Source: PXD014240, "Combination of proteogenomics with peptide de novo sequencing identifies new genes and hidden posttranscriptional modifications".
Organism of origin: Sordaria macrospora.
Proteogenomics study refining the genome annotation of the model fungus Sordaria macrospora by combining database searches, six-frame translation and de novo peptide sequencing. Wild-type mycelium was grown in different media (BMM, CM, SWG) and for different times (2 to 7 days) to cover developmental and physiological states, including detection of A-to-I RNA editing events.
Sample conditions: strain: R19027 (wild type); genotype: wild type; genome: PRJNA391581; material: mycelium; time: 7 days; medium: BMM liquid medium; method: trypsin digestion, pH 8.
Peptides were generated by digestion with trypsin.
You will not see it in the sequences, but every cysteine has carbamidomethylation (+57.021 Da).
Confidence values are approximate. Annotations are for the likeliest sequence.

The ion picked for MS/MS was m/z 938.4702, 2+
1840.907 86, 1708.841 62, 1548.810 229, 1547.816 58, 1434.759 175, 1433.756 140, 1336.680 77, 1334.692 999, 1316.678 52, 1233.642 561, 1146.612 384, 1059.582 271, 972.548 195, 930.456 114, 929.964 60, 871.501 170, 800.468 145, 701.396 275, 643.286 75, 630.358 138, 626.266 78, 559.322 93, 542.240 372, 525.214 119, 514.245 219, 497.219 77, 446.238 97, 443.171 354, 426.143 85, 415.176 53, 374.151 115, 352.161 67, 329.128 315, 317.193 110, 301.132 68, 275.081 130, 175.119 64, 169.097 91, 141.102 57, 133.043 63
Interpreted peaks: 175.119 y1 +R | 317.193 y3 +AA | 446.238 y4 +E | 559.322 y5 +L | 630.358 y6 +A | 701.396 y7 +A | 800.468 y8 +V | 871.501 y9 +A | 972.548 y10 +T | 1059.582 y11 +S | 1146.612 y12 +S | 1233.642 y13 +S | 1334.692 y14 +T | 1433.756 y15 +V | 1547.816 y16 +N | 169.097 b2 +PA | 329.128 b3 +C | 443.171 b4 +N | 542.240 b5 +V | 643.286 b6 +T | 1316.678 y14-H2O | 426.143 b4-NH3 | 525.214 b5-NH3 | 626.266 b6-NH3 | 141.102 a2 | 301.132 a3 | 415.176 a4 | 514.245 a5 | 275.081 internal CN | 374.151 internal CNV | 133.043 immonium C(cam) | 1434.759 y15 13C
Shortlist: {"PACNVTSSSTAVAALEAAR": "almost certain"}
Mods: only the fixed ones
Calculated mass: 1874.9156 Da
Precursor mass error: +5.4 ppm
Cleavages seen: 16 of 18
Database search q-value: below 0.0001
Protein match: Fructose-bisphosphate aldolase (SMACR_08213, A0A8S8ZDL3)
Protein positions: 34-52
Protein's organism: Sordaria macrospora
Specificity: one end was not made by the enzyme